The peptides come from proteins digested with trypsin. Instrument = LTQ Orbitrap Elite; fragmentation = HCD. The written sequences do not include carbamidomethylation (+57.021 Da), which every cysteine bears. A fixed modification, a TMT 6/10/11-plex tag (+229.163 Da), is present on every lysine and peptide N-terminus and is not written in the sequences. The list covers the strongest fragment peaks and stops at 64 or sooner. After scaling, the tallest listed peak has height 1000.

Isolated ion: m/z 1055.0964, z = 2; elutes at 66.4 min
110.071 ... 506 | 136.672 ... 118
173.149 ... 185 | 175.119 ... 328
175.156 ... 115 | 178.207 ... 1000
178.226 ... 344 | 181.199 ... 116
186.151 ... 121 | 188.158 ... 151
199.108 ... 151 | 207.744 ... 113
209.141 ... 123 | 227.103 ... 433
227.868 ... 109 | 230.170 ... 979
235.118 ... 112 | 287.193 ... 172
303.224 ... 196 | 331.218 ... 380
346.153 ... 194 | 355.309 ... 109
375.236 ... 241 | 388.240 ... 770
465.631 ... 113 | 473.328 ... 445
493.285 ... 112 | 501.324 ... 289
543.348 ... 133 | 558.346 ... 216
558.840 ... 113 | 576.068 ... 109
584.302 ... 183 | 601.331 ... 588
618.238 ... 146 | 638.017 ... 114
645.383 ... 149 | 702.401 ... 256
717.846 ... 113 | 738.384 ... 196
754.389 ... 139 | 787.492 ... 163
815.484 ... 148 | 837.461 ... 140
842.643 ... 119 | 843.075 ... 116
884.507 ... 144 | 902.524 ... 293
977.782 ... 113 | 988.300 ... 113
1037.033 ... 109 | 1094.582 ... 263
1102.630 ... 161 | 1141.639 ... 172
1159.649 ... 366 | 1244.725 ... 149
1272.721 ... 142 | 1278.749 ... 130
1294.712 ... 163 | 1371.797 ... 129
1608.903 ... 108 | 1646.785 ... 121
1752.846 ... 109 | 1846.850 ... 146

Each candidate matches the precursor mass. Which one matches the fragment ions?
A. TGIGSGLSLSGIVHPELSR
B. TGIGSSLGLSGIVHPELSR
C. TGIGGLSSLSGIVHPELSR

A.

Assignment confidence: secure, 99%
Peak annotations:
y1 175.119
y3 375.236
y5 601.331
y6 738.384
y7 837.461
y10 1094.582
y12 1294.712
b1 331.218
b2 388.240
b3 501.324
b4 558.346
b5 645.383
b6 702.401
b7 815.484
b8 902.524
b10 1102.630
b11 1159.649
b12 1272.721
b13 1371.797
y5-NH3 584.302
b8-H2O 884.507
b11-H2O 1141.639
a1 303.224
a3 473.328
a7 787.492
internal PE-CO 199.108
internal PE 227.103
internal HP 235.118
imm H 110.071
tag ion 230.170